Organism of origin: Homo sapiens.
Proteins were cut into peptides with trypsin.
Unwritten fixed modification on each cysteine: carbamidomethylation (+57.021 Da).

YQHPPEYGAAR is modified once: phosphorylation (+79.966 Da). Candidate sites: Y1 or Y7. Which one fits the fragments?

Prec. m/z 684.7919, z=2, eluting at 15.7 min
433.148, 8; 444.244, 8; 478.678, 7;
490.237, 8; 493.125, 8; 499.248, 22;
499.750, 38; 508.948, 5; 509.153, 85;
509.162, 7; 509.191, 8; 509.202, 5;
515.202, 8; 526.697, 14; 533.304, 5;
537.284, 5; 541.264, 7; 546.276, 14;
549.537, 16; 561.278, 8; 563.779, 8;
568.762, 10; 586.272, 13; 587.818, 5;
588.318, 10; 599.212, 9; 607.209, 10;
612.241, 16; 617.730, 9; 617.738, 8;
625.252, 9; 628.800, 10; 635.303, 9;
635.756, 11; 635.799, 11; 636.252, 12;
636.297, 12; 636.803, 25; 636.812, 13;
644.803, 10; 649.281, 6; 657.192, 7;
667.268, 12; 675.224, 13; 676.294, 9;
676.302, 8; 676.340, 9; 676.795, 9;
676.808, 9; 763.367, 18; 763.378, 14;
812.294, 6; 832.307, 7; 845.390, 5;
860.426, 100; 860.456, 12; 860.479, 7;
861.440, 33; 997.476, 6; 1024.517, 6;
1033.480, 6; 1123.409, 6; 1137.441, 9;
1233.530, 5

With the modification on Y1 there is a fit to y9^2+ at 499.248, b3 at 509.153 and y8 at 860.426; with it on Y7 there is not. Assigned site Y1: Y[Phospho]QHPPEYGAAR.

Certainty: 99%
Matched peaks: y9-18^2+ 490.24, y9^2+ 499.25, b3 509.15, b8^2+ 526.70, y5 537.28, p-98^2+ 635.80, p-98^2+ iso1 636.30, y7 763.38, b6 832.31, y8 860.43, y9 997.48, b9 1123.41